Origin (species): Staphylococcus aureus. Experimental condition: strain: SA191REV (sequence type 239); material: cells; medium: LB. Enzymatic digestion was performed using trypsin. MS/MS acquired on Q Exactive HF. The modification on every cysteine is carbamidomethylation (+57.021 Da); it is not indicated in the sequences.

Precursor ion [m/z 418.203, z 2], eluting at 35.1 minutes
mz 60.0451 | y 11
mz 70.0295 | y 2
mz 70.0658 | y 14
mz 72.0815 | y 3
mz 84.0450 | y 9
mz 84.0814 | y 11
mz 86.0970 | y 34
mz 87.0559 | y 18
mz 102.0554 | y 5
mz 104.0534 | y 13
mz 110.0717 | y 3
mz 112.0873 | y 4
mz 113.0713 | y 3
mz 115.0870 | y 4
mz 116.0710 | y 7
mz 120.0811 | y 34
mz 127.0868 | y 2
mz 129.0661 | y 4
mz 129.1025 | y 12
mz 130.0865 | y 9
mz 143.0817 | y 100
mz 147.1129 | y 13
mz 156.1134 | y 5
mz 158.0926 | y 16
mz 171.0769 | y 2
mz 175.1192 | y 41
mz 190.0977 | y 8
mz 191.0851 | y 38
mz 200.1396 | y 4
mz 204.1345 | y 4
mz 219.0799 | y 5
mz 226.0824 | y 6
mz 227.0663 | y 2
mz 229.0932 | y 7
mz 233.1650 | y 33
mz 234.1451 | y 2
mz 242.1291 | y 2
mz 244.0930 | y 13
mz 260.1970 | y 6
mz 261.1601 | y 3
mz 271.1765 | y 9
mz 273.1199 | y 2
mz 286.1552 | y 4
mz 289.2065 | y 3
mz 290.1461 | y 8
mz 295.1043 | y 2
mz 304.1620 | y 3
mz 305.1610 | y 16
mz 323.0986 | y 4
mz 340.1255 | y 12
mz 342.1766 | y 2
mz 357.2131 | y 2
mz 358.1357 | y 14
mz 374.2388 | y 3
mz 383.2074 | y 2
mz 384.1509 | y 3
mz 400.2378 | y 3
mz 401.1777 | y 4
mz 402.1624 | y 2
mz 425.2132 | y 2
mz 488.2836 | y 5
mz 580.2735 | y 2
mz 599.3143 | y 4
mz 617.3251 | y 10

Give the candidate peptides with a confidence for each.
SMENNIK
Probability: 0.98

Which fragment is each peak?
a2 191.0851; imm(L/I) 86.0970; imm(N) 87.0559; int. ENN 358.1357; y1 147.1129; imm(M) 104.0534; y1-18 129.1025; int. ENN-18 340.1255; imm(K-17) 84.0814; a1 60.0451; y5 617.3251; y1-17 130.0865; imm(E-18) 84.0450; y2 260.1970; imm(E) 102.0554; b2 219.0799; y4 488.2836; y5-18 599.3143; y3 374.2388; int. NNI 342.1766; y3-17 357.2131

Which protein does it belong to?
Ribonuclease J 1 (rnj1, Q99V09), residues 258 to 264.